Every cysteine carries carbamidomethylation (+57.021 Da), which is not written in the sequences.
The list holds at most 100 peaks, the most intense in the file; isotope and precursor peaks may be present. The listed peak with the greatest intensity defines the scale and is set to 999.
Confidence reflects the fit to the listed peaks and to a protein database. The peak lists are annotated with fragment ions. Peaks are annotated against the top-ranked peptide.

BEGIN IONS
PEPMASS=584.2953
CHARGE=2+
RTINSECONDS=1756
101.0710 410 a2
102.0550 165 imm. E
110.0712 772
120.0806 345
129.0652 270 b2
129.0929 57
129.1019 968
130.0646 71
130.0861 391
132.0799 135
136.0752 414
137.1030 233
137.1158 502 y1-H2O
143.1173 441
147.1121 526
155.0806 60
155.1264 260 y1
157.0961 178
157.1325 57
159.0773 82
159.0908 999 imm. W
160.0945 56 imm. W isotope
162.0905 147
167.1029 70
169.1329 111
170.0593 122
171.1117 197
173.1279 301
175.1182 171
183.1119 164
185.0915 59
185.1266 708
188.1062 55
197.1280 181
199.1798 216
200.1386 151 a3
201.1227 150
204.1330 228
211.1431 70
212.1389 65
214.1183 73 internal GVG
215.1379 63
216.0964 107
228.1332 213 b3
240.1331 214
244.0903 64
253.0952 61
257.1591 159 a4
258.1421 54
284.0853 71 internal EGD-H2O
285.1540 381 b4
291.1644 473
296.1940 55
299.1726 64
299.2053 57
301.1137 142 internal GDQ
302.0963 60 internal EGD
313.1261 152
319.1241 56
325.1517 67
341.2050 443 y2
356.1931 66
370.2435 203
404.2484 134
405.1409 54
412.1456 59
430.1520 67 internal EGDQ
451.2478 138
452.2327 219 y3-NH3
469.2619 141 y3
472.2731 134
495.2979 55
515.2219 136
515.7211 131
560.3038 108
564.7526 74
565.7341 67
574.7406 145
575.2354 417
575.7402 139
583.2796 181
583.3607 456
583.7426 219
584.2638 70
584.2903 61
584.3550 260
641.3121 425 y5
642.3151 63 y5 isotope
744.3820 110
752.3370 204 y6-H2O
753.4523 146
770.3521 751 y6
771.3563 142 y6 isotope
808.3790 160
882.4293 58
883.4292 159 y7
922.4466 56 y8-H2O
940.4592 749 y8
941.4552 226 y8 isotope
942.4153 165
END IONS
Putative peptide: AGVGIEGDQWK(+8)
Confidence: 0.99
Chemical formula: C45[13C]6H78N12[15N]2O17 | Calculated mass: 1166.5811 Da | Mass error: -4.4 ppm | Source protein: Bifunctional 3'-5' exonuclease/ATP-dependent helicase WRN (WRN, Q14191) | Species: Homo sapiens | Measured neutral mass: 1166.576 Da

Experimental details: Sample species: Homo sapiens. Experimental condition: strain: HEK293T; material: nuclear extract pull-down; extract: mononucleosome pull-down, in-gel digest; bait: H2AK119ub1 mononucleosome and unmodified H2A mononucleosome mixed. Digestion protease: trypsin. Fragmentation was carried out by HCD, with Q Exactive as the instrument.